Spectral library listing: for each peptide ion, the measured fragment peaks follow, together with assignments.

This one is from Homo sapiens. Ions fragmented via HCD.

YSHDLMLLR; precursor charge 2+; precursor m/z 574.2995
110.072	69	imm. H
120.081	5	?
129.102	9	?
130.086	6	?
136.076	42	imm. Y
138.066	4	?
147.113	11	?
158.092	4	y1-NH3
175.119	24	y1
178.086	2	?
181.108	2	?
193.406	12	?
193.414	2	?
197.103	4	int(SH-CO)
207.088	3	int(SH-H2O)
219.113	11	?
223.107	13	a2
225.098	20	int(SH)
247.108	3	?
251.102	4	b2
253.093	19	int(HD)
260.197	11	?
271.176	4	y2-NH3
283.111	24	?
288.203	6	y2
293.113	4	?
311.106	9	?
318.144	4	?
326.161	4	?
340.123	6	int(SHD)
352.140	5	?
360.160	2	int(DLM)
370.151	10	b3-H2O
382.143	6	?
388.161	9	b3
389.240	4	?
401.287	8	y3
440.247	5	y7-H2O 2+
449.252	100	y7 2+
453.208	2	int(SHDL)
475.246	3	?
477.240	3	?
483.761	5	y8-H2O 2+
492.768	40	y8 2+
497.761	4	?
503.188	10	b4
505.761	4	?
506.265	4	?
532.282	2	?
532.327	20	y4
542.287	11	?
552.303	9	?
556.785	6	?
565.293	4	precursor-H2O 2+
616.272	3	b5
645.411	47	y5
665.386	6	?
760.438	90	y6
766.432	11	?
824.381	4	?
837.472	18	?
897.498	22	y7
984.530	7	y8
1010.521	7	?
How sure: 0.99

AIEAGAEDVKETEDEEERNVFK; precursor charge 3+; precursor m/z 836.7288
185.128	67	b2
294.181	13	y2
311.136	10	?
314.171	30	b3
324.145	4	?
329.145	4	int(EAGA)
348.070	10	?
373.136	4	int(GAED)
439.102	4	?
526.269	5	?
583.277	6	y9 2+
663.395	6	y5
708.661	11	?
732.341	25	y19 3+
733.374	5	?
762.840	3	y12 2+
769.353	30	?
775.359	21	y20 3+
784.390	12	?
792.439	5	y6
813.046	4	y21 3+
826.896	15	y13 2+
852.386	4	?
875.460	3	?
876.427	26	y14 2+
887.506	22	?
888.525	9	?
921.472	4	y7
925.424	4	y15-NH3 2+
933.940	12	y15 2+
934.442	17	y15 2+ isotope
989.436	4	y16-H2O 2+
989.953	14	y16-NH3 2+
998.459	24	y16 2+
1015.940	5	?
1025.478	6	y17-NH3 2+
1033.988	20	y17 2+
1034.485	33	y17 2+ isotope
1050.518	14	y8
1053.489	11	y18-H2O 2+
1054.468	5	?
1062.492	76	y18 2+
1074.455	4	?
1076.488	4	?
1089.488	17	y19-NH3 2+
1098.006	59	y19 2+
1098.509	100	y19 2+ isotope
1099.497	19	b20-NH3 2+
1108.507	4	?
1112.546	3	?
1145.029	4	?
1145.504	4	?
1153.521	25	y20-H2O 2+
1154.026	44	y20-NH3 2+
1162.533	79	y20 2+
1165.526	11	y9
1283.669	9	?
1395.633	15	y11
1458.690	4	?
1506.667	5	y12-H2O
1507.640	5	y12-NH3
1524.670	22	y12
1652.727	18	?
2135.207	4	?
How sure: 0.99

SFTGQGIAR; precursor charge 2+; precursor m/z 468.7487
120.081	16	imm. F
131.082	1	int(TG-CO)
136.076	1	?
141.066	1	int(TG-H2O)
144.081	3	?
158.092	2	y1-NH3
159.076	4	int(TG)
162.092	6	?
175.119	8	y1
186.088	1	int(GQ)
207.113	100	a2
221.129	1	int(FT-CO)
235.108	25	b2
246.156	10	y2
249.123	3	int(FT)
250.120	1	?
269.125	3	int(TGQ-H2O)
274.119	2	?
274.187	2	?
287.135	3	int(TGQ)
290.150	3	?
318.145	2	b3-H2O
334.180	1	?
336.155	6	b3
342.693	6	y7-H2O 2+
351.698	1	y7 2+
359.240	3	y3
375.166	3	b4-H2O
392.193	1	?
416.262	37	y4
459.743	6	precursor-H2O 2+
486.204	1	?
500.283	8	?
503.223	2	b5-H2O
527.295	4	y5-NH3
544.320	12	y5
560.247	1	b6-H2O
566.306	1	?
584.317	3	y6-NH3
601.342	46	y6
658.364	2	?
663.349	2	?
684.378	4	y7-H2O
685.367	3	y7-NH3
702.389	88	y7
712.375	4	?
777.385	1	?
How sure: 0.99